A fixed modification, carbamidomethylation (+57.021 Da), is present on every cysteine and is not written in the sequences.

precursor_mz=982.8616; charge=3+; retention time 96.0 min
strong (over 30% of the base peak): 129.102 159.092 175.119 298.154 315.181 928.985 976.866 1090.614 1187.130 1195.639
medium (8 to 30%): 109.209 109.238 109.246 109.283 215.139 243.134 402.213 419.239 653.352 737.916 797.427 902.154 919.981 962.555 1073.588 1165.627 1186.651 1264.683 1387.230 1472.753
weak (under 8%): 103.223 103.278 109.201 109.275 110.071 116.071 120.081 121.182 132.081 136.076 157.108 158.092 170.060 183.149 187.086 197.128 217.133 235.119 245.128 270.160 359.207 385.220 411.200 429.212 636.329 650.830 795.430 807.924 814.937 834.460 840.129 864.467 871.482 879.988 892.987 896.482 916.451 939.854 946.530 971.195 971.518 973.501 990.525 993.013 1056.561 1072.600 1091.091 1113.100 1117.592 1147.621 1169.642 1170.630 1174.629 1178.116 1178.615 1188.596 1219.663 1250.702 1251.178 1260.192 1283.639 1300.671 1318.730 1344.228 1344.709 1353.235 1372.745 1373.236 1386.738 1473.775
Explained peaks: y1 +R (175.119), y3 +PF (419.239), y5 +PH (653.352), y8 +PVI (962.555), y9 +Q (1090.614), y11 +LD (1318.730), y12^2+ +R (737.916), y13^2+ +D (795.430), y16^2+ +AYR (990.525), y20^2+ (1195.639), y21^3+ +K (840.129), y22^3+ +W (902.154), y23^3+ +I (939.854), b2 +EI (243.134), b3 +W (429.212), b12 (1472.753), b13^2+ +R (814.937), b14^2+ +L (871.482), b15^2+ +D (928.985), b16^2+ +Q (993.013), b19^2+ +PVI (1147.621), b21^2+ +PH (1264.683), b23^2+ +PF (1386.738), y1-18 (157.108), y1-17 (158.092), y3-17 (402.213), y5-17 (636.329), y9-17 (1073.588), y14-18^2+ (864.467), y21-17^2+ (1251.178), b3-18 (411.200), b15-18^2+ (919.981), b20-18^2+ (1187.130), a2 (215.139), precursor-18^3+ (976.866), internal PV (197.128), internal PF-28 (217.133), internal PH (235.119), internal PF (245.128), internal WK (315.181), internal DRL (385.220), Imm-H (110.071), Imm-F (120.081), Imm-Y (136.076), Imm-W (159.092), b23^2+ M+1 (1387.230)
Assignment: EIWKPLAEAYRDRLDQPVIPHPFR (confidence 0.99)
Modifications: none
Calculated monoisotopic mass: 2945.5664 Da
Precursor mass error: -1.2 ppm
Explained intensity: 68%
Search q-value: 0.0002
Precursor neutral mass: 2945.563 Da
Stretches of unproven order: P5-E8, A9-R11, P17-I19, P20-H21, P22-F23

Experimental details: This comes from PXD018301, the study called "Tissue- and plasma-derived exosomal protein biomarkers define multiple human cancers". Species listed for the study: Homo sapiens and Mus musculus. Recorded for this sample: strain: Pan02 (pancreatic cancer cell line); material: exosomes from cell culture supernatant; extract: sequential ultracentrifugation, tryptic digest. The proteins had been digested by trypsin. Acquired with HCD fragmentation.